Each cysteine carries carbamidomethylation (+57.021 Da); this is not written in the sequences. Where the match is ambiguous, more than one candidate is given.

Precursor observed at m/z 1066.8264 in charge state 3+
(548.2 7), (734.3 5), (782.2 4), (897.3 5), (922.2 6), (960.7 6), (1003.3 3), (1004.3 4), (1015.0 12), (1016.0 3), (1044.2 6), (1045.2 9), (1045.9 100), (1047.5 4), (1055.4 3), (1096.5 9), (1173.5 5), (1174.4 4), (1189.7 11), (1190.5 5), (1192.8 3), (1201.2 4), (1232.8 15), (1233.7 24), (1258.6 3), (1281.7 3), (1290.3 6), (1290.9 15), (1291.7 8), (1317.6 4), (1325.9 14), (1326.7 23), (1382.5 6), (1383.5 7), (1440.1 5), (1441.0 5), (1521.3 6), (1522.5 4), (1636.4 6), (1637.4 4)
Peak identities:
y_7: 897.3
y_8 +F: 1044.2
y_9 +E: 1173.5
y_16++: 1003.3
y_18++ +GE: 1096.5
y_20++ +GE: 1189.7
y_22++ +DS: 1290.9
y_24+++ +LA: 922.2
y_25++ +D: 1440.1
y_26+++ +Y: 1015.0
b_19-H2O++: 1004.3
y_21++ or b_22++: 1232.8
b_24++ or y_23++: 1325.9
y_9 iso1: 1174.4
Call: GVYDLADSGEGEKTVDEM[Oxidation]IEFYADLCKK
Match confidence: almost certain
Other possibilities: none found
Chemical formula: C138H212N32O51S2; Explained intensity: 31%; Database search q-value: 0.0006; Protein's organism: Trichococcus patagoniensis; Precursor neutral mass: 3197.457 Da

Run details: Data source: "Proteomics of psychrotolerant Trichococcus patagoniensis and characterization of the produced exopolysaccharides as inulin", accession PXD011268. Derived from Trichococcus patagoniensis. Sample details: strain: DSM 18806T; material: cells; treatment: growth at 0 °C; extract: French press lysate, in-gel tryptic digest; fraction: gel slice c. Proteolysis was carried out with trypsin. MS/MS on LTQ Orbitrap, fragmentation by CID. MS2 resolution: low (0.5 m/z tolerance).